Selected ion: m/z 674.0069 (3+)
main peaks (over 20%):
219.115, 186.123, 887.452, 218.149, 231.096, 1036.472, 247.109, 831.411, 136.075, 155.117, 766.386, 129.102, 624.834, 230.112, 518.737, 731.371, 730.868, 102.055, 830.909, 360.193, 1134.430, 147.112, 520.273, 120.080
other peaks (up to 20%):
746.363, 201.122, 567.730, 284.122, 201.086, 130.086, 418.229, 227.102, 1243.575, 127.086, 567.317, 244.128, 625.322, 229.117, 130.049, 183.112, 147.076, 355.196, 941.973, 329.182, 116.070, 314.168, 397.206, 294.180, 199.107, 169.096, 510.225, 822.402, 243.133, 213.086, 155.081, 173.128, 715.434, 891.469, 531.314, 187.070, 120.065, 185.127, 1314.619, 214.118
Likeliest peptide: M[Oxidation]VLEAPDDRFDAILAEAK, near certain
Chemical formula: C88H142N22O30S
Calculated monoisotopic mass: 2018.9983 Da
Precursor mass error: +0.3 ppm
Protein: Cation transporter (GXM18_12580, A0ABX6J847)
Species: Blautia producta
Order not fixed by the main ion series: M1-V2, P6-D7, R9-D11, A12-I13, A15-E16
Peak identities:
mz,ion
219.115,a2
887.452,y16(2+)
218.149,y2
247.109,b2
831.411,y15(2+) isotope
766.386,y14(2+)
129.102,y1-18
624.834,y11(2+)
731.371,y13(2+) isotope
730.868,y13(2+)
102.055,immonium E
830.909,y15(2+)
360.193,b3
147.112,y1
120.080,immonium F
201.122,y2-17
284.122,int APD
130.086,y1-17
418.229,y4
567.317,y10(2+)
183.112,b2-64
329.182,y3-18
314.168,int LEA
822.402,y15-17(2+)
715.434,y7
531.314,y5

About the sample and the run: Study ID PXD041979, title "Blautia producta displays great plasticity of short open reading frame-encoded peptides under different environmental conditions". Material from Blautia producta ATCC 27340 = DSM 2950 was analysed. Sample details: strain: DSM 2950; genome: CP039126; material: cells; time: exponential phase; medium: YCFA; extract: low-molecular-weight fraction, basic depletion (ACN/TEAB). The proteins were cleaved with trypsin. For these spectra the fragmentation method was HCD.